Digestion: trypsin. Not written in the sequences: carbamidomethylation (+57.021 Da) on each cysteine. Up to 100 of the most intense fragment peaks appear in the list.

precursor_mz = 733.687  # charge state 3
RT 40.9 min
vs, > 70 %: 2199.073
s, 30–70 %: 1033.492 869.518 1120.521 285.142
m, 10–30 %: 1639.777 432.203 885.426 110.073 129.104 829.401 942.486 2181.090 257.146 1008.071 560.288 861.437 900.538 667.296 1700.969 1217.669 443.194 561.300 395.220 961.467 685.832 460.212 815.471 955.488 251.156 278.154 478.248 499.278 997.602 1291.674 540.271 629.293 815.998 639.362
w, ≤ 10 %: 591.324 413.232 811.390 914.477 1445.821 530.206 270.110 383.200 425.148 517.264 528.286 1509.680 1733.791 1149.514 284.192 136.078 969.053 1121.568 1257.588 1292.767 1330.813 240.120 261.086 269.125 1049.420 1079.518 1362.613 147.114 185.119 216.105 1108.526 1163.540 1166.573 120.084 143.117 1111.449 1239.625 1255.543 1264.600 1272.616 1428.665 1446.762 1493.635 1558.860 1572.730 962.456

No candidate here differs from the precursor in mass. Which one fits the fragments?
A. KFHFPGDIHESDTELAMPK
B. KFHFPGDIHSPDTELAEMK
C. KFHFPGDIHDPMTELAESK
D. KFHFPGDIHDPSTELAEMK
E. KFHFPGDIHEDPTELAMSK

It's B: KFHFPGDIHSPDTELAEMK. Ion types: b and y; matched: 14 for A, 21 for B, 13 for C, 18 for D and 13 for E.

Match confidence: 0.99
Fragment ions: [(147.114, "y1"), (278.154, "y2"), (478.248, "y4"), (591.324, "y5"), (1033.492, "y9"), (517.264, "y9++"), (1120.521, "y10"), (1257.588, "y11"), (629.293, "y11++"), (685.832, "y12++"), (1639.777, "y15"), (962.456, "y17++"), (413.232, "b3"), (560.288, "b4"), (829.401, "b7"), (942.486, "b8"), (1079.518, "b9"), (540.271, "b9++"), (1166.573, "b10"), (861.437, "b15++"), (961.467, "b17++"), (129.104, "y1-H2O"), (460.212, "y4-H2O"), (885.426, "y16-NH3++"), (395.220, "b3-H2O"), (639.362, "b5-H2O"), (811.390, "b7-H2O"), (2199.073, "prec"), (270.110, "int(PGD)"), (383.200, "int(PGDI)"), (432.203, "int(FHF)"), (110.073, "Imm-H"), (120.084, "Imm-F")]